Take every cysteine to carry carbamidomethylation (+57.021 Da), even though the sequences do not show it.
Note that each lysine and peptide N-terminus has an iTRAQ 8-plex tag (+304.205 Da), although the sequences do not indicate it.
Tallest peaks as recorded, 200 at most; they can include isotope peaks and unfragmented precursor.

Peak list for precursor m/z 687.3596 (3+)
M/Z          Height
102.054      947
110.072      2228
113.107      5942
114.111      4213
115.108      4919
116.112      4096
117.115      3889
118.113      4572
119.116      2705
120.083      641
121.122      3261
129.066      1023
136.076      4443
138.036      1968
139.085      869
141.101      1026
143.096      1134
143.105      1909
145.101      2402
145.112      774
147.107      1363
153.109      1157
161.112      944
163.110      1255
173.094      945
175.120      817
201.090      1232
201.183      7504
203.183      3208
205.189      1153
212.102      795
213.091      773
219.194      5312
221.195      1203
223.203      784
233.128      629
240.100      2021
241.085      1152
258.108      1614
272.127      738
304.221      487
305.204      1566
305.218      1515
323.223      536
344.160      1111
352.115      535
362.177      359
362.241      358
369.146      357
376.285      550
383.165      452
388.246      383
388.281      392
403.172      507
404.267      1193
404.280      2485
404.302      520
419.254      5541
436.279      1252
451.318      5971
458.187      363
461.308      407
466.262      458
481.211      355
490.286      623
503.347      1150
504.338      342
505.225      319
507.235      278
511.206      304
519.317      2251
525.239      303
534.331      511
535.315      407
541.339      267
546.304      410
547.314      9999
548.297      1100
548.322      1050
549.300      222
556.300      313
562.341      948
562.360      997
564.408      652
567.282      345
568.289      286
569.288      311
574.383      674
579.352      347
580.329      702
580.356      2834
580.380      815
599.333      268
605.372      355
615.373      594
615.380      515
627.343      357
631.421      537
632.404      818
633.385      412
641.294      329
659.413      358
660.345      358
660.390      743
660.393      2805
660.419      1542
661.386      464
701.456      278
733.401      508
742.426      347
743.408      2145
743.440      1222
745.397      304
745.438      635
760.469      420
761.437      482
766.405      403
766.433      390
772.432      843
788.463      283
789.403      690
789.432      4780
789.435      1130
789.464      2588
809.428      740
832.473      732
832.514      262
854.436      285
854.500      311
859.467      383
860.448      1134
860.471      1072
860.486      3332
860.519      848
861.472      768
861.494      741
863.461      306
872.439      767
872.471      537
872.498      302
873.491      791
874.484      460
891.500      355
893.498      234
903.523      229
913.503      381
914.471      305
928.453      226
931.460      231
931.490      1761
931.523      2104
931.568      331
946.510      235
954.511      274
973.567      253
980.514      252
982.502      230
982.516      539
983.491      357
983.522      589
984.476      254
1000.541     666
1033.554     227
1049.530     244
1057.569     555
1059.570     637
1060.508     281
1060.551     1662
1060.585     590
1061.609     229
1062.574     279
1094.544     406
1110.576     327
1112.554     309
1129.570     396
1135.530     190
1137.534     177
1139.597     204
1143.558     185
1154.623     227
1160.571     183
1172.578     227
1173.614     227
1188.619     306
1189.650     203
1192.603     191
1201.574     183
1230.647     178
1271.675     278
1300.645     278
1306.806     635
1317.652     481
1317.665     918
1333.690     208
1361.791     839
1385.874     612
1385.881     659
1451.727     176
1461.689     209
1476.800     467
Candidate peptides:
1) NQIEAAEQEYEK (0.99)
Mods: only the fixed ones; Cleavages seen: 11 of 11
Annotation: 547.314 -> b2, 451.318 -> y1, 113.107 -> tag reporter, 419.254 -> b1, 115.108 -> tag reporter, 118.113 -> tag reporter, 136.076 -> Imm-Y, 114.111 -> tag reporter, 116.112 -> tag reporter, 117.115 -> tag reporter, 121.122 -> tag reporter, 580.356 -> y2, 660.393 -> b3, 119.116 -> tag reporter, 519.317 -> a2, 743.408 -> y3, 931.523 -> b6, 1060.551 -> b7, 789.435 -> b4, 860.471 -> b5, 548.322 -> b2 iso1, 562.341 -> y2-H2O, 102.054 -> Imm-E, 1317.665 -> b9, 632.404 -> a3, 861.472 -> b5 iso1, 1000.541 -> y5, 983.522 -> y5-H2O iso1, 982.516 -> y5-H2O, 872.471 -> y4, 1129.570 -> y6, 913.503 -> b6-H2O, 458.187 -> internal AEQE, 983.491 -> y5-NH3, 1112.554 -> y6-NH3, 1188.619 -> b8, 914.471 -> b6-NH3, 1300.645 -> b9-NH3, 903.523 -> a6

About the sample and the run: This one is from Arachis hypogaea. Enzyme: trypsin. The mass spectrometer was TripleTOF 5600.